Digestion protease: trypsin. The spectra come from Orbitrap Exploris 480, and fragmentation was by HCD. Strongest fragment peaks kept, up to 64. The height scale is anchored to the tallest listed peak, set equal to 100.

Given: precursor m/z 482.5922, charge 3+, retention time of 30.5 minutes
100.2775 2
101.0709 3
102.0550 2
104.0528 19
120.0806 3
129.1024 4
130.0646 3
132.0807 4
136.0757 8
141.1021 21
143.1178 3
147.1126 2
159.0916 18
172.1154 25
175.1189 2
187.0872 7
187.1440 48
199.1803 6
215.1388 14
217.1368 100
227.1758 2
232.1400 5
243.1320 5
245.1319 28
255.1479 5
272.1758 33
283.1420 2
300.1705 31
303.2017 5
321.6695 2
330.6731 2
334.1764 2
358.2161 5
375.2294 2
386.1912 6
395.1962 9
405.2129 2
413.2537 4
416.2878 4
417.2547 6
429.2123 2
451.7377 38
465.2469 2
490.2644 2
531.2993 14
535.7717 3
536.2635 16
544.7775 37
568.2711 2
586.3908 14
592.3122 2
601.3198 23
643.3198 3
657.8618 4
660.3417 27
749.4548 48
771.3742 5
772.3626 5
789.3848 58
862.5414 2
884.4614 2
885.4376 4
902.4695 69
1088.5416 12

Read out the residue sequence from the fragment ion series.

The precursor has m/z 482.5922 and charge 3+, which gives a neutral mass of 1444.755 Da.

The y series is read from the C-terminus and starts from water plus a proton (19.018):
y1 175.1189: +156.1011 = R
y2 232.1400: +57.0211 = G
y4 417.2547: +185.1147 = a gap that may be G + K (this step gives no order)
y5 531.2993: +114.0446 = N
y6 660.3417: +129.0424 = E
y7 789.3848: +129.0431 = E
y8 902.4695: +113.0847 = L/I
y9 1088.5416: +186.0721 = W
Gap from the last y ion to MH+: 357.22 = an open gap

b ladder, starting at 1.007 for a proton, read from the N-terminus:
b2 245.1319: +244.1246 = a gap that may be F + P, or L/I + M (this step gives no order)
b3 358.2161: +113.0842 = L/I

These steps get as far as {244.1246}LWLEEN{185.1147}GR, leaving the gaps open. Each L may be isoleucine.

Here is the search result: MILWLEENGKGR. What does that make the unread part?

The gap of 244.1246 is MI, calculated 244.125.
The gap of 185.1147 is GK, calculated 185.116.
Total: 1444.750 Da calculated, 1444.755 Da from the precursor.

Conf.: almost certain
Ions assigned: 175.1189 is y1, 232.1400 is y2, 417.2547 is y4, 531.2993 is y5, 660.3417 is y6, 330.6731 is y6^2, 789.3848 is y7, 395.1962 is y7^2, 902.4695 is y8, 451.7377 is y8^2, 1088.5416 is y9, 544.7775 is y9^2, 601.3198 is y10^2, 657.8618 is y11^2, 245.1319 is b2, 358.2161 is b3, 643.3198 is y6-NH3, 321.6695 is y6-H2O^2, 771.3742 is y7-H2O, 772.3626 is y7-NH3, 386.1912 is y7-H2O^2, 884.4614 is y8-H2O, 885.4376 is y8-NH3, 535.7717 is y9-H2O^2, 536.2635 is y9-NH3^2, 592.3122 is y10-H2O^2, 217.1368 is a2, 199.1803 is int. IL-CO, 227.1758 is int. IL, 243.1320 is int. LE, 272.1758 is int. LW-CO, 300.1705 is int. LW, 413.2537 is int. ILW, 429.2123 is int. WLE, 102.0550 is imm E, 104.0528 is imm M, 159.0916 is imm W
Further peaks fit a co-eluting peptide: TLYGIIGVK, 2+, precursor 482.30. Ions: 147.1126 is y1, 215.1388 is b2, 303.2017 is y3, 416.2878 is y4, 586.3908 is y6, 749.4548 is y7, 862.5414 is y8